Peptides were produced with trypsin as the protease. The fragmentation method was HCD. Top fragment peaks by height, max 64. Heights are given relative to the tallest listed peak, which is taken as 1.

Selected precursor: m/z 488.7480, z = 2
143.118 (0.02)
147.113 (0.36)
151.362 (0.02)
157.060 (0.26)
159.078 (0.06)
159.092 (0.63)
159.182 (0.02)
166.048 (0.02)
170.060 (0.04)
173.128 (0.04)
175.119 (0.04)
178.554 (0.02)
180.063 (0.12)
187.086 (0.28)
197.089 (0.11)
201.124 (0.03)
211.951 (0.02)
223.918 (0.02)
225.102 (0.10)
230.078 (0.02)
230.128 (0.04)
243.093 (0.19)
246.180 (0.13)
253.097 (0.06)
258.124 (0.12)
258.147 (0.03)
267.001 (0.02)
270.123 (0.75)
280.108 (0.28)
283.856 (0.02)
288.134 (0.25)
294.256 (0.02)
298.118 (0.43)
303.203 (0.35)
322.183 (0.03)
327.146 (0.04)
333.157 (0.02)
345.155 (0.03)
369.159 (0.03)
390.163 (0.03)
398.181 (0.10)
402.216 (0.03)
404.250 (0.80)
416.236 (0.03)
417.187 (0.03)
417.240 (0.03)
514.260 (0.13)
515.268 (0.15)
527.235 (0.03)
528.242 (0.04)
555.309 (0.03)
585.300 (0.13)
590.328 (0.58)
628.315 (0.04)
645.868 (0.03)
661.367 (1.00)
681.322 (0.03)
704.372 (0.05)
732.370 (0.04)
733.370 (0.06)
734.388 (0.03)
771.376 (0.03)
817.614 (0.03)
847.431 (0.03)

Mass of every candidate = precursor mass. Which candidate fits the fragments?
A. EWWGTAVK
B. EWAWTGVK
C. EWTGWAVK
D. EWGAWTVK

Choice B (EWAWTGVK).

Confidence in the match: 0.99
Fragment annotation:
mz,ion
147.113,y1
159.078,internal TG
159.092,immonium W
230.128,internal WA-CO
246.180,y2
258.124,internal WA
258.147,internal TGV
288.134,a2
298.118,b2-H2O
303.203,y3
322.183,y6-H2O++
327.146,internal WTG-H2O
345.155,internal WTG
369.159,b3-H2O
404.250,y4
590.328,y5
661.367,y6